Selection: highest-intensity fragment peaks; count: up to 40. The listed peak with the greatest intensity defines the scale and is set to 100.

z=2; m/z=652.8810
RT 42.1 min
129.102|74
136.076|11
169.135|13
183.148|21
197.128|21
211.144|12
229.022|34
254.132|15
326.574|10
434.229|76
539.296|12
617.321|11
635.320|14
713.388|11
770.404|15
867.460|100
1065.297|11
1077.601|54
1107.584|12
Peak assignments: {"713.388": "y7", "770.404": "y8", "867.460": "y9", "434.229": "y9^2", "1077.601": "y11", "539.296": "y11^2", "129.102": "y1-H2O", "211.144": "b2-NH3", "169.135": "int. VP-CO", "197.128": "int. VP"}
Match: KVPLPGPGSPEVK (confidence 0.90)
Elemental formula: C60H101N15O17 | Calculated monoisotopic mass: 1303.7500 Da | Precursor mass error: -1.9 ppm | Explained intensity: 74% | Measured neutral mass: 1303.747 Da | Stretches of unproven order: K1-V2, P3-L4, P7-K13

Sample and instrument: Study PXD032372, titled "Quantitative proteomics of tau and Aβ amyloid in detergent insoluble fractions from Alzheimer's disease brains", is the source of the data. Biological source: Homo sapiens. Proteins were digested with trypsin. Instrument used: Orbitrap Eclipse. Fragmentation used: HCD.